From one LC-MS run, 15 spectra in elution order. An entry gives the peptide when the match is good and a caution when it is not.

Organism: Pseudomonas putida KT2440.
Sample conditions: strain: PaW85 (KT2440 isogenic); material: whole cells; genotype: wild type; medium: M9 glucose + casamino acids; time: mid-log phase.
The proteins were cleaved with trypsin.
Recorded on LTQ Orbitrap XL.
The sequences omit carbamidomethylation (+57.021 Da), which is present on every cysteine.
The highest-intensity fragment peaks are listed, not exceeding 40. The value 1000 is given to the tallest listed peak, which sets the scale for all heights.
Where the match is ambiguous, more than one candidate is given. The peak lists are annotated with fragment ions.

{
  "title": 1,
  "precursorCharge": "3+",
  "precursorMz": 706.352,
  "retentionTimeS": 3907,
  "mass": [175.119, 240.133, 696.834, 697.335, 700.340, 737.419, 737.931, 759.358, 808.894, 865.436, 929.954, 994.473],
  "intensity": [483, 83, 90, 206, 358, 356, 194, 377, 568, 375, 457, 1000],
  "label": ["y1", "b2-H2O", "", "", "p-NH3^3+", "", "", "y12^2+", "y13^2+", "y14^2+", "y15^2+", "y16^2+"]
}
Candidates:
1) KEELVIQSEHYRGEQDR with an M+1 precursor [probable]
PTMs: none; Chemical formula: C89H142N28O32; Calculated monoisotopic mass: 2115.0345 Da; Explained intensity: 81%; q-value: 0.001; Protein's organism: Pseudomonas putida; Neutral mass: 2116.034 Da (M+1 peak); Residues the ladder does not order: I6-D16

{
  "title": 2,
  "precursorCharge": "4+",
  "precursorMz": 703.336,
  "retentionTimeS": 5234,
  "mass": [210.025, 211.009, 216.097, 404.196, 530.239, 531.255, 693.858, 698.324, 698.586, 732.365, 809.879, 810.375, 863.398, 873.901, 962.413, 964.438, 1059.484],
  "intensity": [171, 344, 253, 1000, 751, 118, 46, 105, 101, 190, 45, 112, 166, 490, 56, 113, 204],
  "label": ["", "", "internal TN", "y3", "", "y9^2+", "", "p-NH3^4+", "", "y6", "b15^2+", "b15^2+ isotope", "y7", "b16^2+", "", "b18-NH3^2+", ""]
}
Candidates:
1) KLQTAESSEDGMRANQPTMTNIPCK with an M+3 precursor [possible]
Neutral mass: 2809.315 Da (M+3 peak)

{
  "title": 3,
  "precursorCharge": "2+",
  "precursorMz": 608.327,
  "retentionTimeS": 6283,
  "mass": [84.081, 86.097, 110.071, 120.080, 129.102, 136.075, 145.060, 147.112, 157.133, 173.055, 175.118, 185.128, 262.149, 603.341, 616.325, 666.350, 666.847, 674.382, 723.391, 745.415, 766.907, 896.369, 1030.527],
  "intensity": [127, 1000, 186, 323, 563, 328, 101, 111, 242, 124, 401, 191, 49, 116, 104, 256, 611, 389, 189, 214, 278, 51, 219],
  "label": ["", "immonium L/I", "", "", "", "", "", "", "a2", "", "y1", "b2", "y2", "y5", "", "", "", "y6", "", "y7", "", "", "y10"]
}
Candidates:
1) LAGNNAADILSR with an M+1 precursor [confident]
PTMs: none; Chemical formula: C50H87N17O18; Calculated monoisotopic mass: 1213.6415 Da; Explained intensity: 46%; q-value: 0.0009; Protein's organism: Pseudomonas putida; Neutral mass: 1214.639 Da (M+1 peak); Residues the ladder does not order: L1-A2, G3-N5, D8-L10

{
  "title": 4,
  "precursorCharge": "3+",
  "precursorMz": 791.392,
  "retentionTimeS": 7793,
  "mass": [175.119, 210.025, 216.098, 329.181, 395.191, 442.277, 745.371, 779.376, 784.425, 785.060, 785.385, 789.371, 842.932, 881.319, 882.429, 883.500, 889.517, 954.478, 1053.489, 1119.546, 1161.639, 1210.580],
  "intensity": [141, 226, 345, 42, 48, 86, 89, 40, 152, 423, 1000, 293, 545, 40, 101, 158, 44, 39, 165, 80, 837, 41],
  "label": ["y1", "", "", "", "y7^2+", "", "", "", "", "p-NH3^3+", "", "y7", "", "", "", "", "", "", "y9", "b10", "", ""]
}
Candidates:
1) GVYHLTGDYIVVYTPGHGHER with an M+2 precursor [possible]
Neutral mass: 2371.154 Da (M+2 peak)

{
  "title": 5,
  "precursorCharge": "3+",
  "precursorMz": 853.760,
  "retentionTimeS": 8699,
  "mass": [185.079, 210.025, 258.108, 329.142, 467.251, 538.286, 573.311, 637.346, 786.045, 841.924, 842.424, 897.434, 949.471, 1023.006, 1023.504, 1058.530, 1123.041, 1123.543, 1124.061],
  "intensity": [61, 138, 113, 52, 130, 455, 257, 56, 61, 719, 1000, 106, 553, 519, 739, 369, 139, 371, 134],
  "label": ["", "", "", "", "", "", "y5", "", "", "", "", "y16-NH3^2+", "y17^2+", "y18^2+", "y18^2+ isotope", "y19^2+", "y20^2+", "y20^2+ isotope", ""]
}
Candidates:
1) AIQEAFSEPGELDIDRVNAQQAR with an M+2 precursor [possible]
Neutral mass: 2558.258 Da (M+2 peak)

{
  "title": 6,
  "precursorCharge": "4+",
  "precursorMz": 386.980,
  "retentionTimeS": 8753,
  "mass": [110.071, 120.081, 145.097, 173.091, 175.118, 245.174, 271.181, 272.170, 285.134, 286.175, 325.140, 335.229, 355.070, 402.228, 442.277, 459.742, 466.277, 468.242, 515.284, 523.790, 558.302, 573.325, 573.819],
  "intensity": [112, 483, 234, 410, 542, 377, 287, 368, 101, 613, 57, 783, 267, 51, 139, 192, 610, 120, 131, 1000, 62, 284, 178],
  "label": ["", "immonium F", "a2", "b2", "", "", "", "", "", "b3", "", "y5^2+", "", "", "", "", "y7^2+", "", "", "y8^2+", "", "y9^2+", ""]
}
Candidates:
1) TALLVDFDLRRPK with an M+1 precursor [confident]
PTMs: none; Chemical formula: C70H118N20O19; Calculated monoisotopic mass: 1542.8882 Da; Explained intensity: 60%; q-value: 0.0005; Protein's organism: Pseudomonas putida; Neutral mass: 1543.891 Da (M+1 peak); Residues the ladder does not order: T1-A2, F7-D8, L9-K13

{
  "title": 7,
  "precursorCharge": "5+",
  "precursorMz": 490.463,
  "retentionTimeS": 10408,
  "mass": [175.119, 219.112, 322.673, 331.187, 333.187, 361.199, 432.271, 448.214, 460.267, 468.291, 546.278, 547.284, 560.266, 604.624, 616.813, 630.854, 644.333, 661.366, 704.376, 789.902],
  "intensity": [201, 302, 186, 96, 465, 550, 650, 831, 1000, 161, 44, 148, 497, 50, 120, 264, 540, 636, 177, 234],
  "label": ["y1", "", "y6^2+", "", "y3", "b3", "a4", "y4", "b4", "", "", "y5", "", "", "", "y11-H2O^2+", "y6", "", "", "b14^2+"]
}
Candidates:
1) RFGVPAGWLDADRHILPVN[Deamidated]GTR [probable]
PTMs: deamidation on N19; Chemical formula: C110H170N34O30; Calculated monoisotopic mass: 2447.2822 Da; Explained intensity: 71%; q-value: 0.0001; Protein's organism: Pseudomonas putida; Neutral mass: 2447.279 Da; Residues the ladder does not order: R1-G3, P5-H14, G20-T21

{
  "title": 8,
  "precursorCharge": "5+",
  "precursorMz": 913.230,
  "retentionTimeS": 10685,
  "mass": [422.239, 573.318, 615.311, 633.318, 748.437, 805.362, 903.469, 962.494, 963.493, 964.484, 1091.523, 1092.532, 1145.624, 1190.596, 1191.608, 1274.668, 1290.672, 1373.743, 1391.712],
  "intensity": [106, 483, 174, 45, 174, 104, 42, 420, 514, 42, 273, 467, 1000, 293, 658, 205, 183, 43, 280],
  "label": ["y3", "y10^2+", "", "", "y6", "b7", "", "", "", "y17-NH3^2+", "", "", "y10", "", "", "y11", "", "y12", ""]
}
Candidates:
1) YNLEAVDPHGQPFNPEHHQAMAMQENAEVEPNSVLNVFQK with an M+3 precursor [possible]
2) YNLEVVDPHGEPFNPEHHQAMAMQESAEVEPNSVLNVFQK with an M+1 precursor [unlikely]
More than one sequence is compatible with the scan.
Neutral mass: 4561.114 Da (M+3 peak)

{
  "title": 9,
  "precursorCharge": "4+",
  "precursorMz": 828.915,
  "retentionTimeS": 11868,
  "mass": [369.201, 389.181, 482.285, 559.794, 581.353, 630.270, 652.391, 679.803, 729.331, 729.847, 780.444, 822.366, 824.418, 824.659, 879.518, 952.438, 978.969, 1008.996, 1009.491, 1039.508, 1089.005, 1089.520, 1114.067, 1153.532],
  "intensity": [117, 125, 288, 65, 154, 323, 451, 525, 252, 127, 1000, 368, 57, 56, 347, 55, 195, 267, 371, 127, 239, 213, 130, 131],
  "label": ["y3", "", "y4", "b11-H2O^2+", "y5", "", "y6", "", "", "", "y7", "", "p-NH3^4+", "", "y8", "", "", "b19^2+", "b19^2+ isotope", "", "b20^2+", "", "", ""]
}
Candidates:
1) EIAEHALTATVVASEHEDLCQQVQAVLHGR with an M+1 precursor [likely]
2) EIAEHALTATVVASEHEDLCQ[Deamidated]QVQAVLHGR [unlikely]
3) EIAEHALTATVVASEHEDLCQQ[Deamidated]VQAVLHGR [unlikely]
Protein's organism: Pseudomonas putida; Neutral mass: 3311.631 Da (M+1 peak)

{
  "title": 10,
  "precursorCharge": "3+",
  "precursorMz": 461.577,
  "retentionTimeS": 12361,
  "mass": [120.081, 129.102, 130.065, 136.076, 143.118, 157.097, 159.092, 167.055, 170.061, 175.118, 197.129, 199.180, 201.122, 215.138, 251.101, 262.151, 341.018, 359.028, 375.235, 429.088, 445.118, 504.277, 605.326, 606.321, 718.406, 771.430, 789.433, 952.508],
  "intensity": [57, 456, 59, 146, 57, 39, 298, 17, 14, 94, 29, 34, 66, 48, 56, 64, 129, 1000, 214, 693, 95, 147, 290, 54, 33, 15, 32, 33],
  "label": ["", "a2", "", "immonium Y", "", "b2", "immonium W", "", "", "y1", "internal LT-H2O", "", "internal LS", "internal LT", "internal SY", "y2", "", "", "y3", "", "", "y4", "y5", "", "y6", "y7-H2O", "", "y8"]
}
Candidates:
1) GVWSYALTELSR with an M+1 precursor [confident]
PTMs: none; Chemical formula: C63H96N16O19; Calculated monoisotopic mass: 1380.7038 Da; Explained intensity: 48%; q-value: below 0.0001; Protein's organism: Pseudomonas putida; Neutral mass: 1381.709 Da (M+1 peak); Residues the ladder does not order: G1-V2, W3-S4, Y5-A6

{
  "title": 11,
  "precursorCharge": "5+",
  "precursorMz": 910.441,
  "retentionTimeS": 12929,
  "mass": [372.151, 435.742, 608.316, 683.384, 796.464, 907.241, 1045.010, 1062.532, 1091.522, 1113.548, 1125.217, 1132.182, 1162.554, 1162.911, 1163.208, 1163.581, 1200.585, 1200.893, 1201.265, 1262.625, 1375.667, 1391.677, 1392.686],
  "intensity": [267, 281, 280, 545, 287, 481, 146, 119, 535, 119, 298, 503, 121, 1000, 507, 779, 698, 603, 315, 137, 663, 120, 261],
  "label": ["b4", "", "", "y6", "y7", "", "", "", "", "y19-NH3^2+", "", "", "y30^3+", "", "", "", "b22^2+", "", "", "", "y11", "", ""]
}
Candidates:
1) NDAATSNSWLLTPNDEFGGRRPIDMTNPVDYDWLQSHIAK with an M+3 precursor [possible]
Neutral mass: 4547.169 Da (M+3 peak)

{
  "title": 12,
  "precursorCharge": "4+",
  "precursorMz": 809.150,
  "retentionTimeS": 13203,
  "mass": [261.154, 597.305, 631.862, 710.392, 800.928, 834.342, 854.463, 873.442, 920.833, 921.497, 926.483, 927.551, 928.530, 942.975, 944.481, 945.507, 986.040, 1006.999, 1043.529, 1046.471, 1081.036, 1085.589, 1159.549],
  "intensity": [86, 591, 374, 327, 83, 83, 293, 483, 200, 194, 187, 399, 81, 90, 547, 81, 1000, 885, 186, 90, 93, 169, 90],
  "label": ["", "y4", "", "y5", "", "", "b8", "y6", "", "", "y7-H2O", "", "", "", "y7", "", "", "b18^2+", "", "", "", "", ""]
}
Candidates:
1) AKPDLSEIPEQYRGGELEFEAYLYWTK with an M+1 precursor [possible]
Neutral mass: 3232.571 Da (M+1 peak)

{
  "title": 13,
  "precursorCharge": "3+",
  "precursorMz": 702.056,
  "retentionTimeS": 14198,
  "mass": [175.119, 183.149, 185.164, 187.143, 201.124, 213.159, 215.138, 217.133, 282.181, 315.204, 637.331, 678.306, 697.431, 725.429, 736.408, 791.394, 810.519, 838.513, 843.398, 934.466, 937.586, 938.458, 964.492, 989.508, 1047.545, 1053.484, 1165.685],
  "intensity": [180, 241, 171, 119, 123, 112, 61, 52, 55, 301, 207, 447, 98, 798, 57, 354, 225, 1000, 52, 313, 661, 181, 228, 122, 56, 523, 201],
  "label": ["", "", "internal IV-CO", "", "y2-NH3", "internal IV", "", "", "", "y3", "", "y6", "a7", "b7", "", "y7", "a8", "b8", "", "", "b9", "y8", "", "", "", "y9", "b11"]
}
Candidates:
1) LRDIGGLIVIDFIDM[Oxidation]TPAK with an M+1 precursor [probable]
PTMs: oxidation on M15; Chemical formula: C95H159N23O28S; Calculated monoisotopic mass: 2102.1446 Da; Explained intensity: 75%; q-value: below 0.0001; Protein's organism: Pseudomonas putida; Neutral mass: 2103.146 Da (M+1 peak); Residues the ladder does not order: L1-L7, D14-T16, P17-K19

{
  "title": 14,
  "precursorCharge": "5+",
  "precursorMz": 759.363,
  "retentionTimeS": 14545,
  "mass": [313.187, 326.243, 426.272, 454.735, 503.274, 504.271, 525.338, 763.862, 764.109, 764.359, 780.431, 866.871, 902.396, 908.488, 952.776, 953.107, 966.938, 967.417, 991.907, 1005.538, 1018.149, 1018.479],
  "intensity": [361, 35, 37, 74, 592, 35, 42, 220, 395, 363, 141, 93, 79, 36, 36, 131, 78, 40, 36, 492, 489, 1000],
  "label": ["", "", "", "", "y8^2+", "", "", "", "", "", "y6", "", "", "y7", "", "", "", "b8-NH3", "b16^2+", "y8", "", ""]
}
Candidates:
1) DHFQSLQQHWDANEMDKISEFVTPQMLEFLK with an M+1 precursor [possible]
Neutral mass: 3791.779 Da (M+1 peak)

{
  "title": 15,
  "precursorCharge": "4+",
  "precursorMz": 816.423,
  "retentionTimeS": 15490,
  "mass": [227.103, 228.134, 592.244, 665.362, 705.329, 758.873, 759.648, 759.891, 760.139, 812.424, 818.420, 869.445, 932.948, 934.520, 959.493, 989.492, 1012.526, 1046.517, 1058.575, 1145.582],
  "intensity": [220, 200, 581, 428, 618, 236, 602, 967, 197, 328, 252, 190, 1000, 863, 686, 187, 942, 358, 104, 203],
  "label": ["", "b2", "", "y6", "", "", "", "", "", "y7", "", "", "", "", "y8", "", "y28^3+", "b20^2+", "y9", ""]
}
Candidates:
1) NIPEANLNN[Deamidated]ILDRVGAVDGDIVFFGADKFK [unlikely]
2) NIPEANLN[Deamidated]NILDRVGAVDGDIVFFGADKFK [unlikely]
3) NIPEAN[Deamidated]LNNILDRVGAVDGDIVFFGADKFK [unlikely]
The peaks do not settle the modification site.
Neutral mass: 3261.663 Da